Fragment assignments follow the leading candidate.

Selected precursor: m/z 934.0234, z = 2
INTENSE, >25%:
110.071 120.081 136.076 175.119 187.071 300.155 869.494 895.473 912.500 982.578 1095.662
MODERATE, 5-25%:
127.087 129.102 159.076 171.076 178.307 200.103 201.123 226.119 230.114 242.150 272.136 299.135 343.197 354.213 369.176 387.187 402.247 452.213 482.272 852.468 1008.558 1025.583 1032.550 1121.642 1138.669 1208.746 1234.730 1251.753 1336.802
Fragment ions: 159.08: a2, 175.12: y1, 187.07: b2, 272.14: y2-NH3, 300.16: b3, 343.20: int. TQI, 369.18: b4-H2O, 387.19: b4, 895.47: y7-NH3, 912.50: y7, 1008.56: y8-NH3, 1025.58: y8, 1121.64: y9-NH3, 1138.67: y9, 1234.73: y10-NH3, 1251.75: y10
Peptide call: DALSTQIIIPQK[Carbamyl]QVNR, probability 25%

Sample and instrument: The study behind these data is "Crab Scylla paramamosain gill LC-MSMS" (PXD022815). The specimen is from Scylla paramamosain. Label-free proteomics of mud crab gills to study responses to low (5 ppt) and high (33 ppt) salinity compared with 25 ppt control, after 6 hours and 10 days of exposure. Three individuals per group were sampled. Peptides were generated by digestion with trypsin. Acquisition details: instrument Orbitrap Fusion Lumos, fragmentation HCD.